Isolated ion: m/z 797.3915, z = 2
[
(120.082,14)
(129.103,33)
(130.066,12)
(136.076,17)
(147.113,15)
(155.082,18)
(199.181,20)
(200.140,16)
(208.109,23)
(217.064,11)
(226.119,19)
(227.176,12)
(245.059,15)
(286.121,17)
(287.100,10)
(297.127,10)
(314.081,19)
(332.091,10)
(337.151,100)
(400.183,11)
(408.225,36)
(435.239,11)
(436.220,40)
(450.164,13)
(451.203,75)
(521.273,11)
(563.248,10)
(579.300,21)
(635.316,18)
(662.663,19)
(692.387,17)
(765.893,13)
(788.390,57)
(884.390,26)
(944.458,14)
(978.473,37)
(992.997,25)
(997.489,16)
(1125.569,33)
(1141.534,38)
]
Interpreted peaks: y2 (297.127), y4 (451.203), y5 (579.300), y6 (692.387), y9 (978.473), y10 (1141.534), b2 (226.119), b2-18 (208.109), b3-17 (337.151), b4-18 (435.239), b4-17 (436.220), b8-18 (884.390), b10-18 (1125.569), p-18^2 (788.390), internal-PG (155.082), internal-PGM (286.121), internal-GND (287.100), internal-GNDI (400.183), internal-YGND (450.164), F immonium (120.082), Y immonium (136.076)
Match: QPQVYGNDIKPGMF
Probability correct: 99%
PTMs: none
Calculated mass: 1592.7657 Da
Precursor error: +1.7 ppm
Bonds covered: 7 of 13
Protein: Transmembrane protease serine 11A (TMPRSS11A, Q6ZMR5)
Residues: 339-352
Taxon: Homo sapiens

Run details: The specimen is from Homo sapiens. Fragmented by HCD.